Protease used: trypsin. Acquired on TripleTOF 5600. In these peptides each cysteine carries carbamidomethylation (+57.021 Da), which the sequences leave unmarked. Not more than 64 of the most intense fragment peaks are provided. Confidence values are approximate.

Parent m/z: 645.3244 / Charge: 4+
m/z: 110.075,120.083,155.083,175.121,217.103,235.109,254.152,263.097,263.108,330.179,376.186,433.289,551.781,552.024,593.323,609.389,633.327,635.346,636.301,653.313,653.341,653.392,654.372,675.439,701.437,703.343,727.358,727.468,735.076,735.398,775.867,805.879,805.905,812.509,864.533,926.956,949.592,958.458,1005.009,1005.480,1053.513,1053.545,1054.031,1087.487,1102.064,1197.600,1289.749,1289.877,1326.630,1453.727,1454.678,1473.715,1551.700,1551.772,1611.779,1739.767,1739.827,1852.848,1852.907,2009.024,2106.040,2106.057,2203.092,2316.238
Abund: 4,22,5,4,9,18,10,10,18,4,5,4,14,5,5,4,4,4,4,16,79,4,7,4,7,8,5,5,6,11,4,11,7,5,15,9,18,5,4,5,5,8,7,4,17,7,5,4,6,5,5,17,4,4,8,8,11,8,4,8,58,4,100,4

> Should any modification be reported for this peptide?
Modifications to report: none.

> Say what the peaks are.
y1 at 175.12; y5 at 653.34; y10 at 1197.60; y11 at 1326.63; y12 at 1473.72; y13(2+) at 805.88; y14 at 1739.83; y15 at 1852.91; y15(2+) at 926.96; y17 at 2009.02; y17(2+) at 1005.01; y18 at 2106.04; y18(2+) at 1053.51; y19 at 2203.09; y19(2+) at 1102.06; b3 at 376.19; a2 at 235.11; int(PG) at 155.08; int(PGV) at 254.15; immonium F at 120.08

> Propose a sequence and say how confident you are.
FDLPPGVLEHFETATRDPSFFR (almost certain)